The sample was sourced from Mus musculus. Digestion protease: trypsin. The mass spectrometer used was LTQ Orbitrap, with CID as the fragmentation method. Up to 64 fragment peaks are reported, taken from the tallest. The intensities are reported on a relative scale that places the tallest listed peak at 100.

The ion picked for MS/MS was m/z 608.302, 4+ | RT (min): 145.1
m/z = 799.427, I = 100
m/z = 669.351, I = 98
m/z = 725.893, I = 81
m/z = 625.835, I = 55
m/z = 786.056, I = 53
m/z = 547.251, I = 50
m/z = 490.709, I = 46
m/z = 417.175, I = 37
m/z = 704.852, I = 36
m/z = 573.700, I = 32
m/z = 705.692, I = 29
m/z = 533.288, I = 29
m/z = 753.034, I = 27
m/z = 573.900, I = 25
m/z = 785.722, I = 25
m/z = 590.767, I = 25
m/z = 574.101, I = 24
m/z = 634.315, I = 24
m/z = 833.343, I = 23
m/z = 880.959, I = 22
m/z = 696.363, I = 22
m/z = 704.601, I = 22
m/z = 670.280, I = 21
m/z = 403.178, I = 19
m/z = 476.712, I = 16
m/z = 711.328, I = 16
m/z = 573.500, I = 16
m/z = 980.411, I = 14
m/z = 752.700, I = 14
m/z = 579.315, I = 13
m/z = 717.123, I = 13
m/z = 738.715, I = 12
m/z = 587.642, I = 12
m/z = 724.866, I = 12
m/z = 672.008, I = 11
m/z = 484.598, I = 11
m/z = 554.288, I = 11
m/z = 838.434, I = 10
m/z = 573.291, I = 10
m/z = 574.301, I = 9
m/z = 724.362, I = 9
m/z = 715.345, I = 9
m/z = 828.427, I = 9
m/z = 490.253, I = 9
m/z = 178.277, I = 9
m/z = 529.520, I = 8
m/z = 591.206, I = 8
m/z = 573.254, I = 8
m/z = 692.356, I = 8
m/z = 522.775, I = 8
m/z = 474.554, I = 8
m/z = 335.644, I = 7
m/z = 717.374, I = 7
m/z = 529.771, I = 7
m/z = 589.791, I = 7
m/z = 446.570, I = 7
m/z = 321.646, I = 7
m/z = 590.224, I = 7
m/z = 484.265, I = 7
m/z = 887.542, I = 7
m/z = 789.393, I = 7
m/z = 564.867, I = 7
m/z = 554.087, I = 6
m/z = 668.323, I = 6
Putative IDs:
#1 VHC[+57.0215]C[+57.0215]LYFISPFGHGLRPVDVG 90%
Modifications: carbamidomethylation on C3 and carbamidomethylation on C4
Molecular formula: C111H164N30O28S2
Calculated mass: 2429.1773 Da
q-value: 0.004
Specificity: one end was not made by the enzyme
Residues whose order the peaks leave open: V1-L5, P10-D19
Ion assignments: 335.644 (b5++), 417.175 (b6++), 446.570 (y13+++), 484.265 (y14+++), 484.598 (y14+++ iso1), 490.709 (b7++), 533.288 (y15+++), 547.251 (b8++), 587.642 (y16+++), 590.767 (b9++), 625.835 (y12++), 669.351 (y13++), 670.280 (b5), 717.374 (y14-NH3++), 725.893 (y14++), 752.700 (b19+++), 753.034 (b19+++ iso1), 785.722 (b20+++), 786.056 (b20+++ iso1), 799.427 (y15++), 833.343 (b6), 880.959 (y16++), 980.411 (b7)